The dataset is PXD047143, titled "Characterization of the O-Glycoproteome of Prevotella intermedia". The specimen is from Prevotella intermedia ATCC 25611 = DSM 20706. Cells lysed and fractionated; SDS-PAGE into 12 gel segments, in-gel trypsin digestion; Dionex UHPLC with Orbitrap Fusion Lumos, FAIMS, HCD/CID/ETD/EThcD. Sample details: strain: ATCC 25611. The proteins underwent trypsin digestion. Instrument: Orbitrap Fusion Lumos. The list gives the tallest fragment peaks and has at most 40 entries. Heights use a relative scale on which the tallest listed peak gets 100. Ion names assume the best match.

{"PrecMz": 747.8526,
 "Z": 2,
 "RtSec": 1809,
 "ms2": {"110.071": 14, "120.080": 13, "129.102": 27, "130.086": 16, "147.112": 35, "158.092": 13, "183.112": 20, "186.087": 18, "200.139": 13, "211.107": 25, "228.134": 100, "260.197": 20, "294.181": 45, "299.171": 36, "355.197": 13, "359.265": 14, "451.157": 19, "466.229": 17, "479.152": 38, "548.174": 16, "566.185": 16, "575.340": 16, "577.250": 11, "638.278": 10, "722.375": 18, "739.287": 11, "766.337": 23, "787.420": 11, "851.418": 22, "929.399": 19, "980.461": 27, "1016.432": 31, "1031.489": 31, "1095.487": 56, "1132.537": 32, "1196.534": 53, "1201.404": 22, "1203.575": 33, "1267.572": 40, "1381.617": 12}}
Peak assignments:
147.112  y1 +K
260.197  y2 +L
359.265  y3 +V
575.340  y5 +SE
722.375  y6 +M(ox)
851.418  y7 +E
980.461  y8 +E
1095.487  y9 +D
1196.534  y10 +T
1267.572  y11 +A
1381.617  y12 +N
228.134  b2 +IN
299.171  b3 +A
129.102  y1-H2O
130.086  y1-NH3
787.420  y7-CH4SO
1031.489  y9-CH4SO
1132.537  y10-CH4SO
1203.575  y11-CH4SO
211.107  b2-NH3
200.139  a2
158.092  internal NA-CO
186.087  internal NA
Candidate peptides:
* INATDEEM(ox)SEVLK - very high
Modifications: oxidation on M8
Theoretical neutral mass: 1493.6919 Da
Cleavages seen: 11 of 12
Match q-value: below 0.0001
Observed mass: 1493.691 Da
Order not shown by the fragments: S9-E10